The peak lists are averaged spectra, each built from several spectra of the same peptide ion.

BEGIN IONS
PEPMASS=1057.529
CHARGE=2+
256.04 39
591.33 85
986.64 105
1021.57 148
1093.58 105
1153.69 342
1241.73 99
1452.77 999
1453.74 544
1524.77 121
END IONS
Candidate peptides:
1) AIADGYAPDSPAPVVQQTSAR (fairly confident)
Matched intensity: 82%
Cleavages seen: 4 of 20
Source protein: Outer membrane protein TolC (tolC, P02930)
Residues: 461-481
Order not shown by the fragments: A1-A3, D4-Y6, P8-S10, P11-R21
Peak assignments: y14 1452.77, y14 iso1 1453.74, y11 1153.69, a16 1524.77, b6 591.33, b3 256.04

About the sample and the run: Origin (species): Escherichia coli. The fragments were produced by HCD. Expect fragment mass errors of up to 0.5 m/z.